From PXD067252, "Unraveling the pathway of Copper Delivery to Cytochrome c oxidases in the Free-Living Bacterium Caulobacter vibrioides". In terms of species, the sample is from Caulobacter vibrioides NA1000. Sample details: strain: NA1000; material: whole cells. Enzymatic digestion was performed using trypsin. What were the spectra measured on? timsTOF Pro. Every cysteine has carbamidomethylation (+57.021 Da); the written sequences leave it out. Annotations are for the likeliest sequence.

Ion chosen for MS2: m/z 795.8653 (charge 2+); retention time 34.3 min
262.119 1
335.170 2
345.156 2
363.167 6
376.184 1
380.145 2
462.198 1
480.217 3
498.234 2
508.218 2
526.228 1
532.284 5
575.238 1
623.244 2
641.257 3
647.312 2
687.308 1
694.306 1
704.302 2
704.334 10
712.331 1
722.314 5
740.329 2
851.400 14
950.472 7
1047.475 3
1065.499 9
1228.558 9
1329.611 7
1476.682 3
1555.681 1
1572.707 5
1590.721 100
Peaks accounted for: 1590.721 = precursor, 851.400 = y_7, 704.334 = y_6, 1065.499 = y_9, 1228.558 = y_10, 950.472 = y_8, 363.167 = b_4, 532.284 = y_4, 722.314 = b_7-H2O, 641.257 = b_6, 1476.682 = y_12, 740.329 = b_7, 508.218 = b_5-H2O, 380.145 = internal-TYD, 623.244 = b_6-H2O, 647.312 = y_5, 498.234 = a_5, 345.156 = b_4-H2O, 335.170 = a_4, 687.308 = y_6-NH3, 712.331 = a_7, 376.184 = y_3, 526.228 = b_5, 262.119 = b_3
Candidate peptides:
1. GGFTYDVFGDRNDK: 0.99
Chemical formula: C70H99N19O24 | Share of listed intensity explained: 89% | Backbone bonds with an ion: 10 of 13 | Protein match: OAR protein (CCNA_00974, A0A0H3C6X0) | Protein positions: 598-611